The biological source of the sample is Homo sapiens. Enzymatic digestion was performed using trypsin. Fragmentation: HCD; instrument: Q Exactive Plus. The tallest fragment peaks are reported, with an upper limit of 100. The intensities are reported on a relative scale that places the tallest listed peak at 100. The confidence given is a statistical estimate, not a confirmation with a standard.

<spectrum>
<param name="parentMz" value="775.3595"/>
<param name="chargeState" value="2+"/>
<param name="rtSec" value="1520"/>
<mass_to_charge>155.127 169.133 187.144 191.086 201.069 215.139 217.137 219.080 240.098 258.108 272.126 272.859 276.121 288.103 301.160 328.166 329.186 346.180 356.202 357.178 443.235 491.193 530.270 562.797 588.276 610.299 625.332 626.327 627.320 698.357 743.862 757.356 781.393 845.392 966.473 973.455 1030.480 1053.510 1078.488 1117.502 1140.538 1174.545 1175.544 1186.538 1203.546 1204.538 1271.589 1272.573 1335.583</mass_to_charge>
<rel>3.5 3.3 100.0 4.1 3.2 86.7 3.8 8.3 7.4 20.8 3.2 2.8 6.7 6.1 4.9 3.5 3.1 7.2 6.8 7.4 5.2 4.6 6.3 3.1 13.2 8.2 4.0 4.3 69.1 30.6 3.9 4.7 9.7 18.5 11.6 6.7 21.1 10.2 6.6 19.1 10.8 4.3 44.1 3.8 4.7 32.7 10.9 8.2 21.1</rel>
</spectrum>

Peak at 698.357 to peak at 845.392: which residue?
Spacing 147.035 -> methionine (M) with oxidation, residue mass 147.035.

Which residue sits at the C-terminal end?
Lysine [K].

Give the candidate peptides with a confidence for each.
1) TLMSSGQM[+15.9949]APSSSNK[+8.0142] (confidence 99%)

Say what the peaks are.
- y1, 155.127
- a2, 187.144
- MS-CO internal, 191.086
- MS-H2O internal, 201.069
- b2, 215.139
- MS internal, 219.080
- PSS internal, 272.126
- b3-H2O, 328.166
- b3, 346.180
- y3, 356.202
- y4, 443.235
- y5, 530.270
- y6-NH3, 610.299
- y6, 627.320
- y7, 698.357
- y8-CH4SO, 781.393
- y8, 845.392
- y10-CH4SO, 966.473
- y9, 973.455
- y10, 1030.480
- y11-CH4SO, 1053.510
- y11, 1117.502
- y12-CH4SO, 1140.538
- y12-H2O, 1186.538
- y12, 1204.538
- y13, 1335.583